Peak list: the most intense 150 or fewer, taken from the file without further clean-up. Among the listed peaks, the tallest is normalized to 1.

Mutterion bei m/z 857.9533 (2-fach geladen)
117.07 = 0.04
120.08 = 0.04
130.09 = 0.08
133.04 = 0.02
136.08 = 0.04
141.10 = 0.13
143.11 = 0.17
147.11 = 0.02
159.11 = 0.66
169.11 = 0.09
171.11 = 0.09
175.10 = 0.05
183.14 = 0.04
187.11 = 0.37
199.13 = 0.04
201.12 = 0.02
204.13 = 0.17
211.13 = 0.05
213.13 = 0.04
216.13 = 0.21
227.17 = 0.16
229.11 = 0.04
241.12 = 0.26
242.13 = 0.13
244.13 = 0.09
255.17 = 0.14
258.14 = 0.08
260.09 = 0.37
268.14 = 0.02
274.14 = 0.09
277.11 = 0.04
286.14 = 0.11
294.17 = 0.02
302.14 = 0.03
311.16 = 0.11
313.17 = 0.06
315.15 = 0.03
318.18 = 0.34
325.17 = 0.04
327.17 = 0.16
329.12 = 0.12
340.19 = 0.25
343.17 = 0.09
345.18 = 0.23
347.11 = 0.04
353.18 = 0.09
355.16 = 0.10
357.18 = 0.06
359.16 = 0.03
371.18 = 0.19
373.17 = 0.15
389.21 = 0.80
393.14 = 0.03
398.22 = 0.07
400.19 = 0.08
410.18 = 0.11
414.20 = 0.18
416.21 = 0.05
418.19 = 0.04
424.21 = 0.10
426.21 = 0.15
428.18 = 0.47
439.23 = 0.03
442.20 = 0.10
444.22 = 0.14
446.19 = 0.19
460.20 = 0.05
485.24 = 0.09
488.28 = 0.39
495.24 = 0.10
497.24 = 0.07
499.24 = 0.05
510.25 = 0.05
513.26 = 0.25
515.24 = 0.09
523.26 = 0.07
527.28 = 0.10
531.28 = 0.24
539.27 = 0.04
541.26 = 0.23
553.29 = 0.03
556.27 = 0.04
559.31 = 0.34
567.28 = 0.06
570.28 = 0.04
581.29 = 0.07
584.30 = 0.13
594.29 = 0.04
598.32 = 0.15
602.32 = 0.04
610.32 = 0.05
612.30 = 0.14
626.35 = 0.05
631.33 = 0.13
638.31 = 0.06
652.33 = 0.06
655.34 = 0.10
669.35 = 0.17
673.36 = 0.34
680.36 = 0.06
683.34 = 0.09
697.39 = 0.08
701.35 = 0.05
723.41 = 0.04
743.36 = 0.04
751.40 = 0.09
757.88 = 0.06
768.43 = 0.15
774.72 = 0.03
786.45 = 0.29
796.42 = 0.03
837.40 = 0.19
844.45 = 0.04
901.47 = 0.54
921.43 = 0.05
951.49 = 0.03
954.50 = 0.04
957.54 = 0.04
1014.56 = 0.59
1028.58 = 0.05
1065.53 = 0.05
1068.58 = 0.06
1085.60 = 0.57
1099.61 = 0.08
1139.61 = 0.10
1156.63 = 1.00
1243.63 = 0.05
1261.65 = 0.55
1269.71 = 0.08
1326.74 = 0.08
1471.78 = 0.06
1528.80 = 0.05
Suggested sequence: unidentified
Neutral mass: 1713.892 Da

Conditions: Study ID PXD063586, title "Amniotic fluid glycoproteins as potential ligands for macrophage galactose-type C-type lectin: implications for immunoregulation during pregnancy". Species of origin: Homo sapiens. Experimental condition: material: amniotic fluid. Digest: trypsin. Instrument | Orbitrap Exploris 480.